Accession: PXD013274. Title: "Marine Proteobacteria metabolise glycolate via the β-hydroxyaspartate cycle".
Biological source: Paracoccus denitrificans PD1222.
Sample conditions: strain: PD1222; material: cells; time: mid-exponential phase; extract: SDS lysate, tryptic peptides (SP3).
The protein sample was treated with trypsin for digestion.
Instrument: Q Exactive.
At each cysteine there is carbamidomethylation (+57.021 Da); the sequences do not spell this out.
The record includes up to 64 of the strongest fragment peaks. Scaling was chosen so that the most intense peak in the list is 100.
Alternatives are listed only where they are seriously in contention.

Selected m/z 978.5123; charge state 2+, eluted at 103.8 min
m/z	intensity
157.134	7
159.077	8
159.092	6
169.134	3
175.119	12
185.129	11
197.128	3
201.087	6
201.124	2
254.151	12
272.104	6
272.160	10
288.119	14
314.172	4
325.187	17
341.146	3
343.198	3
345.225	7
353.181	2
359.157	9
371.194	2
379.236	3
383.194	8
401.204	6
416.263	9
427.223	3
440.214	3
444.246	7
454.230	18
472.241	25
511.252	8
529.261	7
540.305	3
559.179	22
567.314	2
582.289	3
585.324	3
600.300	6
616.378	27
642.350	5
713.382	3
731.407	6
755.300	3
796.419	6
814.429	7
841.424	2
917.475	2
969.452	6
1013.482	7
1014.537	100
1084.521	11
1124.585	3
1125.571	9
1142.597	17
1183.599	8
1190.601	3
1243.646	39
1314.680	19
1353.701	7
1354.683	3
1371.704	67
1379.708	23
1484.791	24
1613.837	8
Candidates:
#1 ALSAELGATQPWDSLAGLR (confident, 99%)
PTMs: none
Elemental formula: C86H138N24O28
Calculated monoisotopic mass: 1955.0112 Da
Bond coverage: 14 of 18
From protein: NADH-quinone oxidoreductase chain 3 (nqo3, P29915)
Residues whose order the peaks leave open: A1-L2, P11-W12, S14-L15, G17-L18
Peak labels: a2 157.134, SA internal 159.077, Imm-W 159.092, y1 175.119, b2 185.129, AE internal 201.087, LS internal 201.124, b3-H2O 254.151, b3 272.160, SAE internal 288.119, AEL internal 314.172, b4-H2O 325.187, b4 343.198, y3 345.225, AELG internal 371.194, LSAE internal 401.204, y4 416.263, a5 444.246, b5-H2O 454.230, b5 472.241, b6-H2O 567.314, b6 585.324, y6 616.378, b7 642.350, b8 713.382, y7 731.407, b9-H2O 796.419, b9 814.429, y9 1014.537, y10-H2O 1124.585, y10-NH3 1125.571, y10 1142.597, y11 1243.646, y12 1314.680, y13-H2O 1353.701, y13-NH3 1354.683, y13 1371.704, y14 1484.791, y15 1613.837